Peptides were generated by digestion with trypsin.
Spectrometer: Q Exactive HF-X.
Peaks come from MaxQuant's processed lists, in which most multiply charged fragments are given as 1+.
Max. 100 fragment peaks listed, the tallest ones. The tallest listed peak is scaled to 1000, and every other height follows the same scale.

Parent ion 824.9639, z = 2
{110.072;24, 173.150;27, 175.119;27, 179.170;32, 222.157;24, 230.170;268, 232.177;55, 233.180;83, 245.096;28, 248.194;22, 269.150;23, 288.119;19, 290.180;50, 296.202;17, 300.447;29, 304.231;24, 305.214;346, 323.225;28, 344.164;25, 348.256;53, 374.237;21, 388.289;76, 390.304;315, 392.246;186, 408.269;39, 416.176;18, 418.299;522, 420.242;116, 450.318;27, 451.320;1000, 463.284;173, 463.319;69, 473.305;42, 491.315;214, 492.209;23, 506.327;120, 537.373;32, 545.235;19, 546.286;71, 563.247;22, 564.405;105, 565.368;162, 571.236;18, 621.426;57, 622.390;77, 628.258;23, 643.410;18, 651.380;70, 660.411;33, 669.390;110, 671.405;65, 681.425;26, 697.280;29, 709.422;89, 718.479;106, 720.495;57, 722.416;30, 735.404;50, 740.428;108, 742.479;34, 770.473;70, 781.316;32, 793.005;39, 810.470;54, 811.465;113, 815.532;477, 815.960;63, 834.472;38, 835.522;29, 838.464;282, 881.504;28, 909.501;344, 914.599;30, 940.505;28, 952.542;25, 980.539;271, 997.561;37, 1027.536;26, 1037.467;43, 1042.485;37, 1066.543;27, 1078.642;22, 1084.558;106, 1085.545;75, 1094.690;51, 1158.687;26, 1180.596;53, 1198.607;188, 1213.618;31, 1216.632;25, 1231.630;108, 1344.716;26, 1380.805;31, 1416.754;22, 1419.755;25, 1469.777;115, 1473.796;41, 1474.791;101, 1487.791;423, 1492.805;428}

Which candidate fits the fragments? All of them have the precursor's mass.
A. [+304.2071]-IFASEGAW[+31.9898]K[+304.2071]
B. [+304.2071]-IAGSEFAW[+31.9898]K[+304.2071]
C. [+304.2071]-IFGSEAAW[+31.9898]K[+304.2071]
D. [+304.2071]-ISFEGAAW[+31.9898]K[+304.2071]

Select C ([+304.2071]-IFGSEAAW[+31.9898]K[+304.2071]). How many b and y ions match? 10 for A, 8 for B, 16 for C and 10 for D.

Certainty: very likely
Fragment matches:
y1+ +K[+304.2071] 451.320
y2+ +W[+31.9898] 669.390
y3+ +A 740.428
y4+ +A 811.465
y5+ +E 940.505
y6+ +S 1027.536
y7+ +G 1084.558
y8+ +F 1231.630
b1+ +[+304.2071]-I 418.299
b2+ +F 565.368
b3+ +G 622.390
b4+ +S 709.422
b5+ +E 838.464
b6+ +A 909.501
b7+ +A 980.539
b8+ +W[+31.9898] 1198.607
y2-H2O+ 651.380
y3-H2O+ 722.416
y7-H2O+ 1066.543
y8-H2O+ 1213.618
b8-H2O+ 1180.596
a1+ 390.304
a2+ 537.373
a4+ 681.425
a5+ 810.470
a6+ 881.504
a7+ 952.542
precursor-H2O++ 815.960
int(SEA) 288.119
cleaved tag 305.214